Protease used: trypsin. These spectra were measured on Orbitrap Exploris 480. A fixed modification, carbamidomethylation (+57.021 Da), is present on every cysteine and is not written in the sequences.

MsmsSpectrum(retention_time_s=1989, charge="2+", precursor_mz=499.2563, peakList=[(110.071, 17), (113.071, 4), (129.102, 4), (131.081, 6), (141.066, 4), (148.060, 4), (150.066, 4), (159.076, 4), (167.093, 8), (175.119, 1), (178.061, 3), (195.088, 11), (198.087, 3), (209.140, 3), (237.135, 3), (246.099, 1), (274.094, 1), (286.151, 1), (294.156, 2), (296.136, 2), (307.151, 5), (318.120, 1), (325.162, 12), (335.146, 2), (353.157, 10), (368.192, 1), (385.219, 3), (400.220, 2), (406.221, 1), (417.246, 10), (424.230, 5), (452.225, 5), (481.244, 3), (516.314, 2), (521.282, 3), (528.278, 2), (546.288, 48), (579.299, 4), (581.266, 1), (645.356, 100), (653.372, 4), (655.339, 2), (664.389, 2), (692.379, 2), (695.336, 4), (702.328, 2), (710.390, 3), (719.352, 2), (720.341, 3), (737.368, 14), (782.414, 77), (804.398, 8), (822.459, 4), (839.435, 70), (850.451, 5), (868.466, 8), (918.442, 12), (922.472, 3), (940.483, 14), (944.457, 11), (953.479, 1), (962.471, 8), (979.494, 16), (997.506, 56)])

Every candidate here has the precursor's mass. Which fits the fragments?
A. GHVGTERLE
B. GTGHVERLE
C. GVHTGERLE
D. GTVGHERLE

B = GTGHVERLE. The matched b and y ions number 10 for A, 13 for B, 9 for C and 10 for D.

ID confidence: 0.99
Peak identities:
ion	m/z
H immonium	110.071
a2	131.081
b2-H2O	141.066
y1	148.060
b2	159.076
int. GH-CO	167.093
int. GH	195.088
b3-H2O	198.087
int. HV-CO	209.140
int. HV	237.135
int. ER	286.151
int. GHV	294.156
int. TGH	296.136
a4	325.162
b4-H2O	335.146
b4	353.157
int. VER	385.219
y3-NH3	400.220
y3	417.246
a5	424.230
b5	452.225
y4-H2O	528.278
y4	546.288
b6	581.266
y5	645.356
b7-H2O	719.352
b7-NH3	720.341
b7	737.368
y6	782.414
a8	822.459
y7	839.435
b8	850.451
y8-H2O	922.472
y8	940.483
precursor	997.506